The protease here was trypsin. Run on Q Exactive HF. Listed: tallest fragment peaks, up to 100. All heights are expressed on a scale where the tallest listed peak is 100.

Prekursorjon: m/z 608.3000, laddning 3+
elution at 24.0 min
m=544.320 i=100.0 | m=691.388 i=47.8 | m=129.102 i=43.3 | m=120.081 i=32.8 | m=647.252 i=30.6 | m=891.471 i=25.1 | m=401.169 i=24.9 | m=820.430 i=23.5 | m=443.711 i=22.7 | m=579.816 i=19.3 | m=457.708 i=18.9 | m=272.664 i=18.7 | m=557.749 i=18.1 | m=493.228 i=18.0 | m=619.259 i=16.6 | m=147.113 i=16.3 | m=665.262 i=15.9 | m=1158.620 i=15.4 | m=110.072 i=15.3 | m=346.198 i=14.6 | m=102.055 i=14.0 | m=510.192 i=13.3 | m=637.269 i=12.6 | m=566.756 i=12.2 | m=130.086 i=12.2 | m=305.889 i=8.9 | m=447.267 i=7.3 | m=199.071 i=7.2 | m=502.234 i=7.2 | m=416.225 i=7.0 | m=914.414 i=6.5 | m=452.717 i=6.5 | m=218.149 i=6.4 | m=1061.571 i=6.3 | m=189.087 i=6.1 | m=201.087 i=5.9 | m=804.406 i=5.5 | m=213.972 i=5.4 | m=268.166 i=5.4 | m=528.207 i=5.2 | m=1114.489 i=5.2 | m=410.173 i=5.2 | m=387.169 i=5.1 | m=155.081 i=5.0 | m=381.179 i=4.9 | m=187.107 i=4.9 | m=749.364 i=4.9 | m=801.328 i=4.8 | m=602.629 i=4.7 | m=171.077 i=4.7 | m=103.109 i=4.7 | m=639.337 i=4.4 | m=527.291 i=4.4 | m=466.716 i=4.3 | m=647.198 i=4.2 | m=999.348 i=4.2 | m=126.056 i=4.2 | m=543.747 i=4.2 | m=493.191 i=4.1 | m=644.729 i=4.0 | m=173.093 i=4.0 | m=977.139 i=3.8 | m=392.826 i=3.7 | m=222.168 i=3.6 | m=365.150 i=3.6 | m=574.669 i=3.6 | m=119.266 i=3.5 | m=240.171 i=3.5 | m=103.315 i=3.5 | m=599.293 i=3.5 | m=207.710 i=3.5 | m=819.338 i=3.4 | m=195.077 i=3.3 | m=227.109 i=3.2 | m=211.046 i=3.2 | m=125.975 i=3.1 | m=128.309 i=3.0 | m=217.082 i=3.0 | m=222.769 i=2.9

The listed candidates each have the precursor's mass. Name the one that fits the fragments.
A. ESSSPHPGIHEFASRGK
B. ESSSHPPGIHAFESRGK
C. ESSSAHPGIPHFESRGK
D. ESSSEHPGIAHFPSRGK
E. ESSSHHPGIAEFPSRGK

Candidate E. Looking at matched b and y ions, we get 3 for A, 4 for B, 3 for C, 8 for D and 19 for E.

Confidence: secure
Peak identities: 102.06 a1+; 110.07 immonium H; 120.08 immonium F; 129.10 y1-H2O+; 130.09 y1-NH3+; 147.11 y1+; 155.08 internal PG; 173.09 internal AE-CO; 187.11 y2-NH3+; 189.09 a2+; 199.07 b2-H2O+; 201.09 internal AE; 217.08 b2+; 268.17 internal PGI; 272.66 y5++; 346.20 y6++; 401.17 b8-H2O++; 410.17 b8++; 447.27 y4+; 457.71 b9-H2O++; 466.72 b9++; 493.23 b10-H2O++; 502.23 b10++; 510.19 b5-H2O+; 527.29 y5-NH3+; 528.21 b5+; 544.32 y5+; 557.75 b11-H2O++; 566.76 b11++; 579.82 y11++; 602.63 p-NH3+++; 637.27 a6+; 639.34 y12-H2O++; 647.25 b6-H2O+; 665.26 b6+; 691.39 y6+; 801.33 b8-H2O+; 819.34 b8+; 820.43 y7+; 891.47 y8+; 914.41 b9-H2O+; 1061.57 y10+; 1114.49 b11-H2O+; 1158.62 y11+